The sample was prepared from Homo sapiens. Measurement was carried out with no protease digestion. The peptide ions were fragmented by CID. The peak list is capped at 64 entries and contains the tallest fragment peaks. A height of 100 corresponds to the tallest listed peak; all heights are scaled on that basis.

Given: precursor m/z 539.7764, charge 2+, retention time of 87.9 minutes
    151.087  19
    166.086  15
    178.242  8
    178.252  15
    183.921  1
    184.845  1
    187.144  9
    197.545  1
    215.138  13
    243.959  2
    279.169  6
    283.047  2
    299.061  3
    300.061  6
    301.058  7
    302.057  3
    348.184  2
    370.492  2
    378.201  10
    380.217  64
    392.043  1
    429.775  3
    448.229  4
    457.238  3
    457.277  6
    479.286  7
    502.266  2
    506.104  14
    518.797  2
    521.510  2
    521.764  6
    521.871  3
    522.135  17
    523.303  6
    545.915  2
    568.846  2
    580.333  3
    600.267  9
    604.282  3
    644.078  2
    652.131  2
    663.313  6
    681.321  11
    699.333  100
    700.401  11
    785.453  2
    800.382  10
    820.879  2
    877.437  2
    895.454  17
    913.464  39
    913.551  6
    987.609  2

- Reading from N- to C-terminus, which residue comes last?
  The residue is phenylalanine (F).

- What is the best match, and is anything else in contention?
  FYSTTVTLF
Conf.: 0.99
Could also be: nothing close

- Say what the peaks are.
  y1 at 166.086, internal-TL-CO at 187.144, internal-TL at 215.138, y2 at 279.169, y3 at 380.217, y4 at 479.286, y5 at 580.333, b5 at 600.267, b6-H2O at 681.321, b6 at 699.333, b7 at 800.382, b8-H2O at 895.454, b8 at 913.464

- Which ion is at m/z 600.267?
  m/z 600.267 is b5: the first 5 residues (FYSTT), charge 1+.